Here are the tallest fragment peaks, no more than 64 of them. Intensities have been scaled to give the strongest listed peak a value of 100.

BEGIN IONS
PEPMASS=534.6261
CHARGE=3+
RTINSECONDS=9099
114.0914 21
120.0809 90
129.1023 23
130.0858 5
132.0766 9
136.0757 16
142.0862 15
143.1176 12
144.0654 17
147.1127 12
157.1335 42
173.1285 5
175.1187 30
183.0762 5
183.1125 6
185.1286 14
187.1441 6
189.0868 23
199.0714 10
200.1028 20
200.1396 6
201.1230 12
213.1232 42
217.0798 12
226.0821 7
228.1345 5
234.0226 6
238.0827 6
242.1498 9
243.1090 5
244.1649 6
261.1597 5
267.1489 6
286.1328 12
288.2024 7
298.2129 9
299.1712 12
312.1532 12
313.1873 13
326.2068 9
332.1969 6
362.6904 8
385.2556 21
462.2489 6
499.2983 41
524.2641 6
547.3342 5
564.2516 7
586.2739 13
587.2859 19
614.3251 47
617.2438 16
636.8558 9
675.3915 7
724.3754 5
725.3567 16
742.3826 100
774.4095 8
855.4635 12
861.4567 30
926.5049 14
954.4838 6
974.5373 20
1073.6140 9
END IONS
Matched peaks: 147.1127 [y(1) +K]; 244.1649 [y(2) +P]; 547.3342 [y(4) +FR]; 675.3915 [y(5) +Q]; 861.4567 [y(7) +GE]; 974.5373 [y(8) +I]; 1073.6140 [y(9) +V]; 636.8558 [y(11)^2+ +AQ]; 217.0798 [b(2) +DT]; 129.1023 [y(1)-H2O]; 130.0858 [y(1)-NH3]; 199.0714 [b(2)-H2O]; 312.1532 [b(3)-H2O]; 189.0868 [a(2)]; 299.1712 [int(AQV)]; 313.1873 [int(IAQ)]; 120.0809 [immonium F]
Peptide: DTIAQVIGEQFRPK [99%]
PTMs: none
Chemical formula: C71H116N20O22
Precursor mass error: -0.5 ppm
Cleavages seen: 9 of 13
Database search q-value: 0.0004
Neutral mass: 1600.856 Da

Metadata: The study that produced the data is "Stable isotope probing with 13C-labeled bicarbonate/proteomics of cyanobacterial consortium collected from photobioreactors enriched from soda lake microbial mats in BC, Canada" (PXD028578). Organism(s): Phormidium sp. OSCR. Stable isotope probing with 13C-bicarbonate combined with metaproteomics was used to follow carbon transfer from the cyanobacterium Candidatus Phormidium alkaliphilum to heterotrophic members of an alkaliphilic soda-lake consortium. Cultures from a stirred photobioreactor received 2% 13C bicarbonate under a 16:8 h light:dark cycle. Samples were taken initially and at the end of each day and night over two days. The sample: material: cell pellet; treatment: 13C-bicarbonate (2% 13C); setting: stirred photobioreactor, 16:8 h light:dark. Enzymatic digestion was performed using trypsin. The mass spectrometer used was Q Exactive, with HCD as the fragmentation method.